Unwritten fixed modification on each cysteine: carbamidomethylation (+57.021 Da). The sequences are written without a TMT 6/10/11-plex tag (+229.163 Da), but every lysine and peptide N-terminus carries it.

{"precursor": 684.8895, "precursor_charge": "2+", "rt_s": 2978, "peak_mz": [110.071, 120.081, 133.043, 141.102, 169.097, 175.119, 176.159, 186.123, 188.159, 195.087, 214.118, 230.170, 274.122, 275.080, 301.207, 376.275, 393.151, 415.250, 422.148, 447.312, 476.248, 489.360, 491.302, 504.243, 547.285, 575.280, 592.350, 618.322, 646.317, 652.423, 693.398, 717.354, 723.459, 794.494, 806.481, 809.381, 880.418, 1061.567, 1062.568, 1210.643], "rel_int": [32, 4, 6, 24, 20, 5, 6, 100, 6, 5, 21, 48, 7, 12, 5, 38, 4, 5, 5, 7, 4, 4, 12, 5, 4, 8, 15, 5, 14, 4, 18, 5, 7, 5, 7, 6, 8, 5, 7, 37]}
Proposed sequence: NCVNYIK
Estimated probability: 0.90
Modified residues: only the fixed ones; Chemical formula: C55[13C]8H103N13[15N]2O16S; Calculated mass: 1367.7637 Da; Error: +0.5 ppm; Share of listed intensity explained: 23%; Bond coverage: 4 of 6; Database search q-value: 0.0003; Protein: LD36178p (gig, Q7K0T0); Location: 915-921; Protein's organism: Drosophila melanogaster; Precursor neutral mass: 1367.764 Da; Residues the ladder does not order: N1-C2, V3-N4
Assignments: [(133.043, "immonium C(cam)"), (230.170, "cleaved tag"), (376.275, "y1"), (476.248, "a2"), (489.360, "y2"), (504.243, "b2"), (652.423, "y3"), (717.354, "b4"), (880.418, "b5")]

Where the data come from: The specimen is from Drosophila melanogaster. Sample details: material: embryos; time: 18-24 h after egg laying; extract: anti-HA immunoprecipitation; mixed conditions: BRWD3-HA IP and Oregon-R control IP, 3 replicates each. Protein digestion was performed with trypsin. Instrument: Orbitrap Fusion; fragmentation: HCD.